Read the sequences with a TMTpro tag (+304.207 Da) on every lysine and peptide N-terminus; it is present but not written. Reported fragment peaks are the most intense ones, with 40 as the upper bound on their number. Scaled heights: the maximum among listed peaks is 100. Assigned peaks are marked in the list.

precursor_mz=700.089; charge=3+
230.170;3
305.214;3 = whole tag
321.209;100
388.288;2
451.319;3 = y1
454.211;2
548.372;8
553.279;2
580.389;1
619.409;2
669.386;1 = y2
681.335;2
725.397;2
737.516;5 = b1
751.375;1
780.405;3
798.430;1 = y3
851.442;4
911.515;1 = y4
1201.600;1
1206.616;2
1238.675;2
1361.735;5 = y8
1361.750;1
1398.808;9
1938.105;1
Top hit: KPPQQLEW(+31.99)K, 0.40; else anything else, 0.60
Observed mass: 2097.245 Da

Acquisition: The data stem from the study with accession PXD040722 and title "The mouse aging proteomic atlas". This sample is of Mus musculus origin. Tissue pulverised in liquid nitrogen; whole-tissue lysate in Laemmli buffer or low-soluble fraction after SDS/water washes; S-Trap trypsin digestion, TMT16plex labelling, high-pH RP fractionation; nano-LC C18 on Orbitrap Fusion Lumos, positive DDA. Conditions of this sample: strain: C57BL/6J; genotype: wild type; mixed in run: ages 6, 15, 24 and 30 months. Protease used: trypsin. The instrument used was Orbitrap Fusion Lumos.